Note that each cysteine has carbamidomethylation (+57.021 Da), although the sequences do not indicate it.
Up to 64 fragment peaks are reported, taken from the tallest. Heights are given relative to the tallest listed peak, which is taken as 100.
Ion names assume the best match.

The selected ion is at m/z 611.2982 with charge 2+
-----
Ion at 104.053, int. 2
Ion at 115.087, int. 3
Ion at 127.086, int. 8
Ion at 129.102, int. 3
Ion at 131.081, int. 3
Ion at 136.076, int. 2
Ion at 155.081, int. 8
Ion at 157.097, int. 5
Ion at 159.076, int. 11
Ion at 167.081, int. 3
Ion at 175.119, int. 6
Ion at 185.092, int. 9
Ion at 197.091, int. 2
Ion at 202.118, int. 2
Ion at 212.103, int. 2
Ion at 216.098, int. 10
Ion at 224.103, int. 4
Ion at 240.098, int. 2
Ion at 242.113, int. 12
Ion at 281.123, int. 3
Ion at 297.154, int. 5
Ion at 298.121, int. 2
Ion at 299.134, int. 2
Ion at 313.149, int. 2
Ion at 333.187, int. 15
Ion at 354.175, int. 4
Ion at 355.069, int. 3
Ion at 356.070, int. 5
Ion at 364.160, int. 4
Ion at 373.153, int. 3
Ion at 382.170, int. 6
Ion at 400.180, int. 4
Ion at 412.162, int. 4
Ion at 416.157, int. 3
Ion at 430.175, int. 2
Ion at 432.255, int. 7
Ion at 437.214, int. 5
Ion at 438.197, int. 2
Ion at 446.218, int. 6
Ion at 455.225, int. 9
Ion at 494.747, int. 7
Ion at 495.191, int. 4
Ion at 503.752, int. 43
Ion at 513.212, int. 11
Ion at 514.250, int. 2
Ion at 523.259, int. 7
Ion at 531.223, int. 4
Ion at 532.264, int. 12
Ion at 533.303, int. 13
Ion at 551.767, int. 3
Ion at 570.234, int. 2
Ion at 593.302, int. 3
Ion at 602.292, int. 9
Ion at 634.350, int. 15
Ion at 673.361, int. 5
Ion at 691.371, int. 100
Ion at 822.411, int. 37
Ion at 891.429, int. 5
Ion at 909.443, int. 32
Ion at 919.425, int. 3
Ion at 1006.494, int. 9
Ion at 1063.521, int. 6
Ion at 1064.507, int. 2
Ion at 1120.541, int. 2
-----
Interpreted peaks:
691.371 y7
503.752 y10 2+
822.411 y8
909.443 y9
634.350 y6
333.187 y3
533.303 y5
532.264 y11 2+
242.113 internal GPS
513.212 b6-H2O
159.076 b2
216.098 b3
1006.494 y10
602.292 precursor-H2O 2+
455.225 y9 2+
185.092 internal PS
127.086 internal GP-CO
155.081 internal GP
432.255 y4
494.747 y10-H2O 2+
523.259 y11-H2O 2+
1063.521 y11
175.119 y1
382.170 b5-H2O
446.218 y9-H2O 2+
157.097 internal VG
891.429 y9-H2O
673.361 y7-H2O
224.103 internal GPS-H2O
400.180 b5
531.223 b6
167.081 internal PS-H2O
129.102 internal VG-CO
373.153 internal GPSM
551.767 y12-H2O 2+
131.081 a2
212.103 internal GGP
299.134 internal GGPS
313.149 b4
1120.541 y12
570.234 b7-H2O
104.053 M immonium
Best match: TGGPSMGTTVGTR - 99%
Precursor error: -0.1 ppm; Share of listed intensity explained: 87%; Bonds covered: 11 of 12; Observed mass: 1220.582 Da; Residues the ladder does not order: G11-T12

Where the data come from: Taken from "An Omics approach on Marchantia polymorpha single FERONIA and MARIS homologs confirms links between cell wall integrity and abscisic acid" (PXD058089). The sample analysed here came from Marchantia polymorpha. Sample details: run type: fraction series; material: thallus with rhizoids; pooled conditions: Tak-1, Tak-2, Mpfer-1, Mpmri-1; extract: strong cation exchange fractionation; fraction: SCX fraction 6. Proteolysis was carried out with trypsin. Instrument: Q Exactive Plus; fragmentation: HCD.